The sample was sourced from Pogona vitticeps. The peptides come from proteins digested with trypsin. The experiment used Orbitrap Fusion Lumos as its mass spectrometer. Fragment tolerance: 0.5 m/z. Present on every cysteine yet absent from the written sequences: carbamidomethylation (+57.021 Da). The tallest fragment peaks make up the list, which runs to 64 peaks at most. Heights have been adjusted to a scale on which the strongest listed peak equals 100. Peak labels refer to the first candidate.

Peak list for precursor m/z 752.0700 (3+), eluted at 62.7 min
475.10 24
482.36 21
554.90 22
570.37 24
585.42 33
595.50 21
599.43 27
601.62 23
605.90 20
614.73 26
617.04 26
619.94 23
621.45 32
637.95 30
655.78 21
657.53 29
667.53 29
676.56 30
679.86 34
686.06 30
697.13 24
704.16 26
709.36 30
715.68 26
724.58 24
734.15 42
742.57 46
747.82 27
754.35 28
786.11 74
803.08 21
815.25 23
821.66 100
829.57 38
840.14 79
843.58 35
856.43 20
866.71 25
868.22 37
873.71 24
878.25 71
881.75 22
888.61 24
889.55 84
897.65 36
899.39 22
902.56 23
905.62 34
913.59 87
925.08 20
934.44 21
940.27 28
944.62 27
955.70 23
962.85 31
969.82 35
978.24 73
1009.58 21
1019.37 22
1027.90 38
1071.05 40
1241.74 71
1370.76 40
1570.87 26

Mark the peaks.
m/z 657.53: y5
m/z 1241.74: y11
m/z 621.45: y11^2
m/z 1370.76: y12 +E
m/z 686.06: y12^2
m/z 742.57: y13^2 +L
m/z 1570.87: y14 +S
m/z 786.11: y14^2
m/z 821.66: y15^2 +A
m/z 878.25: y16^2 +L
m/z 913.59: y17^2 +A
m/z 978.24: y18^2 +E
m/z 1027.90: y19^2 +V
m/z 1071.05: y20^2 +S
m/z 962.85: b18^2
m/z 482.36: b5-H2O
m/z 595.50: b6-H2O
m/z 866.71: b9-H2O

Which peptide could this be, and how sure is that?
LSVEALASLEGDLNGKYYALK 99%

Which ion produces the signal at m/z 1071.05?
m/z 1071.05 corresponds to y20^2, i.e. the last 20 residues (SVEALASLEGDLNGKYYALK), charge 2+.